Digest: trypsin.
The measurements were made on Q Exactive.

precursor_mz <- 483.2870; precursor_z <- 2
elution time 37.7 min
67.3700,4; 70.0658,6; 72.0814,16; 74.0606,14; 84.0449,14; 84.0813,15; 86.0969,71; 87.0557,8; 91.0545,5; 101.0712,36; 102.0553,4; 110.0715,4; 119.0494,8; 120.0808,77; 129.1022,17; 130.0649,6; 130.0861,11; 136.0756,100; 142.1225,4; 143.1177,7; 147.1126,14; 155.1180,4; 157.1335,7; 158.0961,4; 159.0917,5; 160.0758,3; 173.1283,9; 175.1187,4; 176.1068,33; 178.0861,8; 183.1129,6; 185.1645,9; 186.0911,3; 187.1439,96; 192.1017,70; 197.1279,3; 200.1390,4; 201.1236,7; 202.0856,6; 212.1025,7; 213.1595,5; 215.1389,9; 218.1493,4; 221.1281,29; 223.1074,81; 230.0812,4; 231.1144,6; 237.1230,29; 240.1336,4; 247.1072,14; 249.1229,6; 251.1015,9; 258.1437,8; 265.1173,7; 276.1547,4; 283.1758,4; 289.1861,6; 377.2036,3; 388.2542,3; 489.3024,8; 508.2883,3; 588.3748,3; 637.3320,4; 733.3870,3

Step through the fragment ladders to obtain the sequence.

Neutral mass 964.559 Da (precursor m/z 483.2870, 2+).

y ions: C-terminus first, starting mass water plus a proton (19.018):
y1 147.1126: +128.0948 = K
y2 218.1493: +71.0367 = A
y3 289.1861: +71.0368 = A
y4 388.2542: +99.0681 = V
y5 489.3024: +101.0482 = T
y6 588.3748: +99.0724 = V
Mass difference, last y ion to MH+: 377.19 = a gap that this step does not resolve

Putting the steps together: <gap 377.19>VTVAAK. This is not a full sequence.

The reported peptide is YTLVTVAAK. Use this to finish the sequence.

- YTL: calculated 377.195, observed 377.19
Peptide mass: 964.559 Da (calculated).

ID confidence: almost certain
Fragment matches: Y immonium at 136.0756; L/I immonium at 86.0969; a2+ at 237.1230; y1-H2O+ at 129.1022; V immonium at 72.0814; K-NH3 immonium at 84.0813; y1+ at 147.1126; b2-H2O+ at 247.1072; T immonium at 74.0606; y1-NH3+ at 130.0861; y5+ at 489.3024; y2-NH3+ at 201.1236; b2+ at 265.1173; y3+ at 289.1861; y2-H2O+ at 200.1390; y2+ at 218.1493; y4+ at 388.2542; y6+ at 588.3748